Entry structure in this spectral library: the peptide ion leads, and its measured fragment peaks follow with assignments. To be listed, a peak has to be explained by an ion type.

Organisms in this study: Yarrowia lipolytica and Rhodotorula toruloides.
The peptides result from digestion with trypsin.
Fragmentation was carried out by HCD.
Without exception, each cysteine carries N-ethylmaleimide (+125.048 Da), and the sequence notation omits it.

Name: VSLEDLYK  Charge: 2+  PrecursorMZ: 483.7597
136.075 / 3 <imm(Y)>
147.113 / 6 <y1>
159.113 / 24 <a2>
173.129 / 4 <int SL-CO>
187.108 / 26 <b2>
201.124 / 4 <int SL>
243.135 / 2 <int LE>
282.183 / 5 <b3-H2O>
310.177 / 8 <y2>
358.163 / 4 <int LED>
390.711 / 3 <y6++>
423.263 / 6 <y3>
538.290 / 9 <y4>
649.318 / 3 <y5-H2O>
667.332 / 23 <y5>
780.417 / 68 <y6>
849.437 / 8 <y7-H2O>
867.450 / 100 <y7>
Probability: 99%

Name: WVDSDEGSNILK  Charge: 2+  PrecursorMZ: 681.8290
129.101 / 4 <y1-H2O>
130.086 / 6 <y1-NH3>
147.112 / 8 <y1>
159.091 / 20 <imm(W)>
258.160 / 53 <a2>
260.197 / 4 <y2>
286.153 / 14 <b2>
631.380 / 16 <y6>
673.320 / 13 <p-NH3++>
742.397 / 5 <y7-H2O>
760.412 / 12 <y7>
875.445 / 12 <y8>
962.476 / 20 <y9>
1077.507 / 100 <y10>
1176.574 / 19 <y11>
Probability: 99%

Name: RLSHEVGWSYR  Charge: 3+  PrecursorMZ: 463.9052
110.071 / 9 <imm(H)>
136.075 / 3 <imm(Y)>
159.091 / 6 <imm(W)>
175.119 / 6 <y1>
183.113 / 3 <int LS-H2O>
201.123 / 5 <int LS>
216.113 / 2 <int GW-CO>
238.640 / 3 <b4-H2O++>
244.107 / 2 <int GW>
247.645 / 32 <b4++>
297.637 / 3 <y4-NH3++>
312.166 / 77 <b5++>
321.156 / 2 <y2-NH3>
338.182 / 3 <y2>
357.225 / 9 <b3>
361.701 / 17 <b6++>
390.211 / 11 <b7++>
408.187 / 3 <y3-NH3>
425.214 / 19 <y3>
457.902 / 17 <p-H2O+++>
466.288 / 7 <a4>
483.251 / 2 <b8++>
494.283 / 45 <b4>
517.765 / 2 <b9-H2O++>
595.332 / 3 <a5>
611.293 / 17 <y4>
623.325 / 26 <b5>
668.314 / 100 <y5>
767.382 / 46 <y6>
779.415 / 5 <b7>
896.425 / 14 <y7>
Probability: 99%